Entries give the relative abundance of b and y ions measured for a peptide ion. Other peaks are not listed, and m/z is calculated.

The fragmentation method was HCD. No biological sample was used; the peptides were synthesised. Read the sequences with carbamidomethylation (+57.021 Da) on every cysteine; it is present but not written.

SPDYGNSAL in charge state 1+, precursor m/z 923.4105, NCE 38
132.102 <3.00> [y1]
185.092 <31.01> [b2]
203.139 <3.00> [y2]
300.119 <100.00> [b3]
463.182 <6.00> [b4]
520.204 <7.00> [b5]
634.247 <5.00> [b6]
721.279 <2.00> [b7]

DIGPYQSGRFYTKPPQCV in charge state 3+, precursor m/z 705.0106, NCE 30
118.086 <2.00> [y1]
229.118 <23.00> [b2]
278.117 <8.00> [y2]
286.140 <7.00> [b3]
503.228 <7.00> [y4]
570.281 <2.00> [y9(2+)]
600.281 <79.98> [y5]
648.332 <2.00> [y10(2+)]
676.843 <11.00> [y11(2+)]
693.328 <2.00> [b12(2+)]
720.359 <28.00> [y12(2+)]
728.376 <5.00> [y6]
784.388 <35.01> [y13(2+)]
829.424 <5.00> [y7]
865.920 <35.01> [y14(2+)]
914.446 <24.00> [y15(2+)]
942.957 <100.00> [y16(2+)]

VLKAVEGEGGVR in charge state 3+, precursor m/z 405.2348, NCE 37
166.108 <3.00> [y3(2+)]
175.119 <42.99> [y1]
194.619 <3.00> [y4(2+)]
213.160 <6.00> [b2]
274.187 <11.00> [y2]
331.209 <20.00> [y3]
341.255 <2.00> [b3]
388.230 <100.00> [y4]
412.292 <14.00> [b4]
501.272 <3.00> [y10(2+)]
511.360 <4.00> [b5]
517.273 <13.00> [y5]
574.294 <45.00> [y6]
697.424 <1.00> [b7]
703.337 <23.00> [y7]
802.405 <20.00> [y8]
873.442 <37.99> [y9]

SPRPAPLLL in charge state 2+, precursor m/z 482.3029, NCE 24
132.102 <13.00> [y1]
245.186 <22.00> [y2]
303.672 <13.00> [b6(2+)]
341.193 <1.00> [b3]
360.214 <14.00> [b7(2+)]
416.756 <35.01> [b8(2+)]
455.323 <3.00> [y4]
509.283 <9.00> [b5]
719.420 <100.00> [b7]
832.504 <29.00> [b8]

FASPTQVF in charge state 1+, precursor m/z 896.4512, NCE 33
166.086 <49.00> [y1]
219.113 <29.00> [b2]
265.155 <12.00> [y2]
306.145 <32.01> [b3]
393.213 <24.00> [y3]
403.198 <11.00> [b4]
494.261 <6.00> [y4]
504.245 <16.00> [b5]
591.314 <100.00> [y5]
632.304 <39.99> [b6]
678.346 <25.00> [y6]
731.372 <31.01> [b7]

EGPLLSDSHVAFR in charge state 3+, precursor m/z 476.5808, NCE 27
175.119 <2.00> [y1]
187.071 <2.00> [b2]
284.124 <1.00> [b3]
315.180 <7.00> [y5(2+)]
322.187 <3.00> [y2]
358.696 <23.00> [y6(2+)]
393.224 <13.00> [y3]
416.209 <11.00> [y7(2+)]
459.725 <100.00> [y8(2+)]
492.293 <14.00> [y4]
516.267 <64.99> [y9(2+)]
572.809 <13.00> [y10(2+)]
621.336 <5.00> [y11(2+)]
629.352 <4.00> [y5]
649.846 <2.00> [y12(2+)]
716.384 <4.00> [y6]
831.411 <4.00> [y7]
918.443 <6.00> [y8]
1031.527 <2.00> [y9]